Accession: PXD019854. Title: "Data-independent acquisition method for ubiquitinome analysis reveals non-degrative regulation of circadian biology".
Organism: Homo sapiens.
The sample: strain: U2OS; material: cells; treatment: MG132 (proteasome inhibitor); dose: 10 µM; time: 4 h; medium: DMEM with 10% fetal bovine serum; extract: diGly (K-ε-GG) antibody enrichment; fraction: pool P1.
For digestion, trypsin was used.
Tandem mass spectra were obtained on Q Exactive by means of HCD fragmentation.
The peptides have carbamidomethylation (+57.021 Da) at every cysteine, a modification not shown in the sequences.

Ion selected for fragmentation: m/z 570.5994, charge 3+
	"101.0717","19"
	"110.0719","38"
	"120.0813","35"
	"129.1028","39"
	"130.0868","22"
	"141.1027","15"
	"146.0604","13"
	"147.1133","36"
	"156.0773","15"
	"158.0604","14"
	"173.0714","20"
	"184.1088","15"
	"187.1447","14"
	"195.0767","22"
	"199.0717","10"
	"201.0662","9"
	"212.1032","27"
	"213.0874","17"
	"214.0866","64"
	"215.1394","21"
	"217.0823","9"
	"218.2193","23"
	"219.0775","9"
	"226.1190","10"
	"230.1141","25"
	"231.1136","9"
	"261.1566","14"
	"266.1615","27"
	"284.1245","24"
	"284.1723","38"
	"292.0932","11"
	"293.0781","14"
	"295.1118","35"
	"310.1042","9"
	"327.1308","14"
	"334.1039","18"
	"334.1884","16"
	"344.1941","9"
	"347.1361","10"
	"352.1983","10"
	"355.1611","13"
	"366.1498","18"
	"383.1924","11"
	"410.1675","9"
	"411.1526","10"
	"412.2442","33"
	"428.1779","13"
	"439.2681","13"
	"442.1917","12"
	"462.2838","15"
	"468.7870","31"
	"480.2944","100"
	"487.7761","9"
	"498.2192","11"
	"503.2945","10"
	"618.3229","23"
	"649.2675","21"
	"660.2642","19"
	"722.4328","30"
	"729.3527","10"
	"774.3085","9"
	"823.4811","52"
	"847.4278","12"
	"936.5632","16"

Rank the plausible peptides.
FM(ox)APGEVDTQDK(gg)NK
Estimated confidence: 99%

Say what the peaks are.
y1-18 at 129.1028, y1 at 147.1133, immonium F at 120.0813, b2 at 295.1118, y4 at 618.3229, y1-17 at 130.0868, b6 at 649.2675, immonium Q at 101.0717, b3 at 366.1498, y2 at 261.1566, y6 at 847.4278, y5-17 at 729.3527, y3 at 503.2945, b2-64 at 231.1136

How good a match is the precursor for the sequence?
The calculated value is m/z 570.5982, and the resulting error is +2.2 ppm.

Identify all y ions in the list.
y1, y2, y3, y4 and y6.

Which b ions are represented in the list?
b2, b3 and b6.